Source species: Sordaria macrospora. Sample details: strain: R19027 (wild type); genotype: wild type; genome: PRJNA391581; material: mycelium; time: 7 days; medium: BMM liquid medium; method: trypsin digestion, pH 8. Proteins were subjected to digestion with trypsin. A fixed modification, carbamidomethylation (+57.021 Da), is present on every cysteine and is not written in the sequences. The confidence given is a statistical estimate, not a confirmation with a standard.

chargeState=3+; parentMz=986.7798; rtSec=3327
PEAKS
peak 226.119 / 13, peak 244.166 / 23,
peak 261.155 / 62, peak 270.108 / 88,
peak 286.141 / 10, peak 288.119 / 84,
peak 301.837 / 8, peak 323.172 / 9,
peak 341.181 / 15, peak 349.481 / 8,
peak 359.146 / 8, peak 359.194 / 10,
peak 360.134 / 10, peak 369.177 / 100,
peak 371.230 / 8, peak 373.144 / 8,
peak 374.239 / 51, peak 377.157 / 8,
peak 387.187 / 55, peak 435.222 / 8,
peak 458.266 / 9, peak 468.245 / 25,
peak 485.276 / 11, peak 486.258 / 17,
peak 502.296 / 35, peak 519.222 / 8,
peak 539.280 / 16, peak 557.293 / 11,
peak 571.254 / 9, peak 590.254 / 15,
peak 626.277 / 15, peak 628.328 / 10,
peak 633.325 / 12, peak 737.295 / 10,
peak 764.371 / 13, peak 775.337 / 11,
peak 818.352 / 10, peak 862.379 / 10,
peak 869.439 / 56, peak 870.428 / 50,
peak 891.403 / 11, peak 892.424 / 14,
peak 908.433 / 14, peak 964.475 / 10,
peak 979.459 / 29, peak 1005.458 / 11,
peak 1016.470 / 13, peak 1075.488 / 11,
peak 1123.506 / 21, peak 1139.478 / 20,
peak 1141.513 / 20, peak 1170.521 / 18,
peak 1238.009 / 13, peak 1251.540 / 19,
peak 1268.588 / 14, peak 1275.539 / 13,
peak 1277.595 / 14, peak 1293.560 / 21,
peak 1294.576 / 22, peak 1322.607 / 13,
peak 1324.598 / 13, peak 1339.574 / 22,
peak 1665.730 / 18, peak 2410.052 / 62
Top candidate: GETVVAM[+15.9949]ASMGKDPVM[+15.9949]AQCAQMMQLNK
Probability correct: 60%
Other candidates: GETVVAMASM[+15.9949]GKDPVM[+15.9949]AQCAQMMQLNK (40%)
From protein: Rieske domain-containing protein (SMACR_09295, A0A8S9A1D5)
Explained peaks, taking the likeliest candidate: 261.16 y2 | 270.11 b3-18 | 288.12 b3 | 341.18 internal KDP | 359.19 a4 | 360.13 internal AQC | 369.18 b4-18 | 371.23 internal TVVA | 374.24 y3 | 387.19 b4 | 468.25 b5-18 | 485.28 y4-17 | 486.26 b5 | 502.30 y4 | 539.28 b6-18 | 557.29 b6 | 626.28 y10^2 | 764.37 y6 | 892.42 y7 | 1123.51 y9 | 1251.54 y10 | 1277.60 y23-18^2 | 1293.56 b13 | 1322.61 y11 | 1665.73 y14